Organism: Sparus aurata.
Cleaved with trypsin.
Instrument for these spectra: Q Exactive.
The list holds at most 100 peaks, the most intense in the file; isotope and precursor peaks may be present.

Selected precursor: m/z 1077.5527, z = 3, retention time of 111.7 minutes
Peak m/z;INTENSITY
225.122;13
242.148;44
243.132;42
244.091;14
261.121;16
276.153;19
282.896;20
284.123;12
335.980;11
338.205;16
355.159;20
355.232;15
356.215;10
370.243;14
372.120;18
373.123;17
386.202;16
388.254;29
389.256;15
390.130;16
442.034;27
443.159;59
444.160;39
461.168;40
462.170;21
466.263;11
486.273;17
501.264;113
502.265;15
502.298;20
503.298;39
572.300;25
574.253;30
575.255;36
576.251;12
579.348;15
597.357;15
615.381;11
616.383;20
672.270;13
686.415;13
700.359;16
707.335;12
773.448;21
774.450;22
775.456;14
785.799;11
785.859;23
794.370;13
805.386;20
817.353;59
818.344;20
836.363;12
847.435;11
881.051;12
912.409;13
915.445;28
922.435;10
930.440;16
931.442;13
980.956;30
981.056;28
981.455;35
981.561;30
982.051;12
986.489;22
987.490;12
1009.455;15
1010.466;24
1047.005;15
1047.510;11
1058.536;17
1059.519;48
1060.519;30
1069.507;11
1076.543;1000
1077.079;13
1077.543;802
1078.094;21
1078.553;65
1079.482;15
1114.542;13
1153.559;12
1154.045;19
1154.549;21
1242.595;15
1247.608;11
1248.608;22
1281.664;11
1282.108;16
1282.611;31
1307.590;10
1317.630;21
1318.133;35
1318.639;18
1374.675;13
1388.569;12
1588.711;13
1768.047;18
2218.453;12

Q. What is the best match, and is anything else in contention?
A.
  ELLQIAGISPHGNALGASMQQQASQQAPQEK (confidence 0.90)

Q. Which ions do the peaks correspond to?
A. {"225.12": "b2-H2O+", "242.15": "int. IAG", "243.13": "b2+", "276.15": "y2+", "338.21": "b3-H2O+", "355.16": "int. PQE", "355.23": "int. LLQ", "356.22": "b3+", "386.20": "y3-H2O+", "466.26": "b4-H2O+", "501.26": "y4+", "502.27": "y4+ isotope", "572.30": "y5+", "579.35": "b5-H2O+", "597.36": "b5+", "700.36": "y6+", "785.86": "y14-H2O++", "915.45": "y8+", "986.49": "y9+", "987.49": "y9+ isotope", "1077.54": "precursor+++", "1114.54": "y10+", "1153.56": "y22++", "1242.60": "y11+", "1282.11": "y25++", "1282.61": "y25++ isotope", "1317.63": "y26++", "1318.13": "y26++ isotope", "1318.64": "y26++ 2nd isotope", "1588.71": "y14+"}

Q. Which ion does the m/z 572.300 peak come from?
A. You are looking at y5+ at m/z 572.300, which corresponds to the last 5 residues (APQEK), charge 1+.

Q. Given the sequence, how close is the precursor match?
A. The error is +6.6 ppm relative to the theoretical m/z of 1077.5456.